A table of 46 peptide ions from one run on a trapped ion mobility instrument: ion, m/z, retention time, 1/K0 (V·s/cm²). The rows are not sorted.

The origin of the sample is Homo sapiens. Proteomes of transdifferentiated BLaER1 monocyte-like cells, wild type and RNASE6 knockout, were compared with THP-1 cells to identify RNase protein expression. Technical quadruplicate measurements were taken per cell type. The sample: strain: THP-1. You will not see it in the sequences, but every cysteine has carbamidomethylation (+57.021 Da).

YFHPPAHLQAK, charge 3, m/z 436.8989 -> 1/K0 0.774, RT 16.9 min
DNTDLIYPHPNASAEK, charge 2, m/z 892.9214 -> 1/K0 1.060, RT 35.5 min
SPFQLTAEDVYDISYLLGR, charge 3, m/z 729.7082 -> 1/K0 0.935, RT 93.9 min
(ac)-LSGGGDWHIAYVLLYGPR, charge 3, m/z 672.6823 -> 1/K0 0.924, RT 89.1 min
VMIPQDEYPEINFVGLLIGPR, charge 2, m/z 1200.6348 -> 1/K0 1.315, RT 94.3 min
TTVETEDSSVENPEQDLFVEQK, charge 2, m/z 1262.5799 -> 1/K0 1.269, RT 62.9 min
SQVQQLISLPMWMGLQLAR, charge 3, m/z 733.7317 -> 1/K0 0.997, RT 94.6 min
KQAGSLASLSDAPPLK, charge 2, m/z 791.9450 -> 1/K0 1.046, RT 41.0 min
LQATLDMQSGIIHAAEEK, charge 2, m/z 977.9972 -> 1/K0 1.181, RT 62.0 min
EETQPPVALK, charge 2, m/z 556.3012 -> 1/K0 0.857, RT 24.4 min
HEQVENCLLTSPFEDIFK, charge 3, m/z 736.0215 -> 1/K0 0.890, RT 84.5 min
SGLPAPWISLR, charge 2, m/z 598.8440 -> 1/K0 0.897, RT 75.7 min
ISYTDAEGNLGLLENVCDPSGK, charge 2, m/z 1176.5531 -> 1/K0 1.255, RT 76.9 min
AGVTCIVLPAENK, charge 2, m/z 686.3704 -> 1/K0 0.966, RT 50.2 min
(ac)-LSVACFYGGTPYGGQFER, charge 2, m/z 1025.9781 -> 1/K0 1.146, RT 77.9 min
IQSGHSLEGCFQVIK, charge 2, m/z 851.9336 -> 1/K0 1.076, RT 45.6 min
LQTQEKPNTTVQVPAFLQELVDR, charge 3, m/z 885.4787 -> 1/K0 0.982, RT 86.1 min
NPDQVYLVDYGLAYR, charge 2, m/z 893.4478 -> 1/K0 1.098, RT 74.0 min
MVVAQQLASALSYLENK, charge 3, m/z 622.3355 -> 1/K0 0.883, RT 89.7 min
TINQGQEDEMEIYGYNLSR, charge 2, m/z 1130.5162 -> 1/K0 1.204, RT 65.9 min
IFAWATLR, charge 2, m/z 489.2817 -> 1/K0 0.823, RT 67.8 min
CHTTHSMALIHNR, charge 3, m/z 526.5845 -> 1/K0 0.808, RT 7.0 min
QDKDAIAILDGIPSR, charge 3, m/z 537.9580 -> 1/K0 0.793, RT 64.6 min
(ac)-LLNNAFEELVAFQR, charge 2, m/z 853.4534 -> 1/K0 1.076, RT 93.2 min
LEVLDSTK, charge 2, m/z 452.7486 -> 1/K0 0.812, RT 23.7 min
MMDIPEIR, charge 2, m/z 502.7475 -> 1/K0 0.841, RT 57.0 min
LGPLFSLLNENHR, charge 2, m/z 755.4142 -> 1/K0 1.044, RT 73.3 min
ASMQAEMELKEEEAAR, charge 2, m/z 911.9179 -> 1/K0 1.158, RT 35.1 min
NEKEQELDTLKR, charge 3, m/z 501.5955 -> 1/K0 0.766, RT 10.7 min
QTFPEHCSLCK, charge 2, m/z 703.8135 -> 1/K0 0.959, RT 17.0 min
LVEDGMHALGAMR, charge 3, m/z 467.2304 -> 1/K0 0.740, RT 44.0 min
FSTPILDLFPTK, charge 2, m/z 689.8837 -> 1/K0 0.960, RT 86.7 min
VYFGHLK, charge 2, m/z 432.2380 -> 1/K0 0.769, RT 21.2 min
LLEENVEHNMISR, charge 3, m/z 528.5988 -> 1/K0 0.792, RT 39.2 min
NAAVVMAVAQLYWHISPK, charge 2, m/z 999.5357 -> 1/K0 1.292, RT 87.6 min
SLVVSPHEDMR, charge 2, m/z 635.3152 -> 1/K0 0.950, RT 22.8 min
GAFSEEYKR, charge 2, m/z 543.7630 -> 1/K0 0.864, RT 10.4 min
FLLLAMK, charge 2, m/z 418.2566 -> 1/K0 0.760, RT 69.1 min
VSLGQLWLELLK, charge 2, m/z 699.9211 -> 1/K0 0.991, RT 94.7 min
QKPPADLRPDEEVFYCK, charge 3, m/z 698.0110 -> 1/K0 0.890, RT 41.9 min
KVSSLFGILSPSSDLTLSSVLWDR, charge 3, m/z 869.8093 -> 1/K0 0.987, RT 91.8 min
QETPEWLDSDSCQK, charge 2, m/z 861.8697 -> 1/K0 1.047, RT 40.7 min
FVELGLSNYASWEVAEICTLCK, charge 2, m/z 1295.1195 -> 1/K0 1.340, RT 89.8 min
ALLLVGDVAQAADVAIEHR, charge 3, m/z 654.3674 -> 1/K0 0.933, RT 84.3 min
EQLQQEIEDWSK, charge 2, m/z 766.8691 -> 1/K0 1.004, RT 66.1 min
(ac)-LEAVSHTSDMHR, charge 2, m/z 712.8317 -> 1/K0 0.980, RT 16.2 min